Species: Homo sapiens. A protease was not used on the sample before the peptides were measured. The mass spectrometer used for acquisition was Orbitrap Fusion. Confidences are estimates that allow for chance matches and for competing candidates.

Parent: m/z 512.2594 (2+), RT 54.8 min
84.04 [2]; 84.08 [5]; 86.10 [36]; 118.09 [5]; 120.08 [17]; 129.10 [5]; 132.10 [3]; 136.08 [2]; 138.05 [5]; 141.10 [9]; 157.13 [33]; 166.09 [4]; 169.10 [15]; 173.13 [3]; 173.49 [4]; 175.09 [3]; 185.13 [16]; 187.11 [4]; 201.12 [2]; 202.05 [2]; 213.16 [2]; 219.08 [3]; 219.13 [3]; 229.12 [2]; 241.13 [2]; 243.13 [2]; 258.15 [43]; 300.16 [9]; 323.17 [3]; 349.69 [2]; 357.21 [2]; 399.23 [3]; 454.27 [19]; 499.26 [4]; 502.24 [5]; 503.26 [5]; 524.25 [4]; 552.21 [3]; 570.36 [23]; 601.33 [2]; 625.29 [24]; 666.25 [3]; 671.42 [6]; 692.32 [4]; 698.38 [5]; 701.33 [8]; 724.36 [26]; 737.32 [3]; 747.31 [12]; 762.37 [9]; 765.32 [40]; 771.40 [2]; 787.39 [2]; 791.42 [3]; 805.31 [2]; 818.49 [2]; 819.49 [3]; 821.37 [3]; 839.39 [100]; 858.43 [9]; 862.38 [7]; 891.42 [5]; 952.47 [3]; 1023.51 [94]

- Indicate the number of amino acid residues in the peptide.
  Peptide length = 9 residues.

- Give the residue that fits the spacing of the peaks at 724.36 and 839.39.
  Difference 115.03, in line with aspartate (D) (residue mass 115.03).

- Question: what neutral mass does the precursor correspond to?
  M = (m/z − 1.00728) × 2 = 1022.504 Da.

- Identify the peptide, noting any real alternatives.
  ALDVTRDSF
ID confidence: 99%

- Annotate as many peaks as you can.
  {"86.10": "immonium L/I", "120.08": "immonium F", "157.13": "a2", "166.09": "y1", "173.13": "internal VT-CO", "185.13": "b2", "201.12": "internal VT", "229.12": "internal LD", "300.16": "b3", "399.23": "b4", "503.26": "parent-H2O 2+", "524.25": "y4", "625.29": "y5", "724.36": "y6", "771.40": "b7", "821.37": "y7-H2O", "839.39": "y7", "858.43": "b8", "952.47": "y8", "1023.51": "parent"}

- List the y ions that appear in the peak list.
  y1, y4, y5, y6, y7 and y8.

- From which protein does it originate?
  CLIP-associating protein 1 (CLASP1, Q7Z460), residues 962 to 970.

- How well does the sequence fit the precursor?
  With a calculated m/z of 512.2589, the error comes to +0.9 ppm.

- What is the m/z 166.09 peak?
  The peak at m/z 166.09 is assigned to y1, which represents the last residue (F), charge 1+.